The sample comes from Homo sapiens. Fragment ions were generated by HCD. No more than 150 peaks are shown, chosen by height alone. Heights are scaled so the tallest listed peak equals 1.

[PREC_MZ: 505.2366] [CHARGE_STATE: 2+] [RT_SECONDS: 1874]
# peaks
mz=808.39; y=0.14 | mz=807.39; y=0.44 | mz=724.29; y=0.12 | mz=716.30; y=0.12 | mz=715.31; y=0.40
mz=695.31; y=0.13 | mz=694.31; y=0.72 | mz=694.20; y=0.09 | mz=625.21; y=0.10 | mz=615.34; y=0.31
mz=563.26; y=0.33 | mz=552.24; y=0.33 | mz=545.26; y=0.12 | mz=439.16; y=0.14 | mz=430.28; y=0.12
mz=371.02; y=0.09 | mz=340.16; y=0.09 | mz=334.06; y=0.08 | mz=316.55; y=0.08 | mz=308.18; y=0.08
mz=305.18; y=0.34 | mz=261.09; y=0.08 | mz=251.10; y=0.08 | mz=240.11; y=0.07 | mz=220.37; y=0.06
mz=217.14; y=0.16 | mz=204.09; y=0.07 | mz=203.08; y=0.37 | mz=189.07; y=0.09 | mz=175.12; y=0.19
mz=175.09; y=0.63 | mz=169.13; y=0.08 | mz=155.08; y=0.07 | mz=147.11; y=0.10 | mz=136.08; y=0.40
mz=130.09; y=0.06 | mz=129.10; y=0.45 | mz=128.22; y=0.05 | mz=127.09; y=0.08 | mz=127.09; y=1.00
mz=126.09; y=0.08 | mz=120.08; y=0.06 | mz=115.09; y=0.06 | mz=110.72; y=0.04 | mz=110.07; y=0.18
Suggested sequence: AMIMEETGK
Assignment confidence: 0.99
Theoretical neutral mass: 1008.4620 Da | Cleavages seen: 5 of 8 | Organism: Homo sapiens
Peak labels: y1-H2O 129.10 | y1-NH3 130.09 | y1 147.11 | a2 175.09 | b2 203.08 | b2+i 204.09 | y3 305.18 | y5-H2O 545.26 | y5 563.26 | y6 694.31 | y6+i 695.31 | y7 807.39 | y7+i 808.39